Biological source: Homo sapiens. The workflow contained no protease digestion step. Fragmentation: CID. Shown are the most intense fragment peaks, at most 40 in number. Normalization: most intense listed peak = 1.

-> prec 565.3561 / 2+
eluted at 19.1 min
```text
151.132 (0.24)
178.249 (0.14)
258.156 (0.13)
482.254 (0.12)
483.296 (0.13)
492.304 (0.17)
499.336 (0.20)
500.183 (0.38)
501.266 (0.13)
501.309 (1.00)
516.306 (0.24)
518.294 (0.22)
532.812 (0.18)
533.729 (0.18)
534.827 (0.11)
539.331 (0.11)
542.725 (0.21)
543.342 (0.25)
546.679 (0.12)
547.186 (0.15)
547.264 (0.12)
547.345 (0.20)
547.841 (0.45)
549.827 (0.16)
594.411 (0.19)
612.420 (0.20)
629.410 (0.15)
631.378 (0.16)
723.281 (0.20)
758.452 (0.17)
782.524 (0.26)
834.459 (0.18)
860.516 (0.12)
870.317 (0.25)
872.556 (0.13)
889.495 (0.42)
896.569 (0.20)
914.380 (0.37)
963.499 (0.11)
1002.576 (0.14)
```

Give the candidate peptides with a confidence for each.
TRIKIGLNSK
Confidence: secure
Runners-up: none found

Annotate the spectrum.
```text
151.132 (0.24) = n/a
178.249 (0.14) = n/a
258.156 (0.13) = b2
482.254 (0.12) = n/a
483.296 (0.13) = b9-H2O++
492.304 (0.17) = b9++
499.336 (0.20) = b4
500.183 (0.38) = n/a
501.266 (0.13) = y5-NH3
501.309 (1.00) = n/a
516.306 (0.24) = n/a
518.294 (0.22) = y5
532.812 (0.18) = n/a
533.729 (0.18) = n/a
534.827 (0.11) = n/a
539.331 (0.11) = n/a
542.725 (0.21) = n/a
543.342 (0.25) = n/a
546.679 (0.12) = n/a
547.186 (0.15) = n/a
547.264 (0.12) = n/a
547.345 (0.20) = n/a
547.841 (0.45) = n/a
549.827 (0.16) = n/a
594.411 (0.19) = b5-H2O
612.420 (0.20) = b5
629.410 (0.15) = n/a
631.378 (0.16) = y6
723.281 (0.20) = n/a
758.452 (0.17) = n/a
782.524 (0.26) = b7
834.459 (0.18) = n/a
860.516 (0.12) = n/a
870.317 (0.25) = n/a
872.556 (0.13) = y8
889.495 (0.42) = n/a
896.569 (0.20) = b8
914.380 (0.37) = n/a
963.499 (0.11) = n/a
1002.576 (0.14) = n/a
```

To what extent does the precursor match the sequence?
The computed m/z is 565.3562; the error is therefore -0.2 ppm.

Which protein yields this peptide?
Pre-mRNA-processing-splicing factor 8 (PRPF8, Q6P2Q9), residues 1297 to 1306.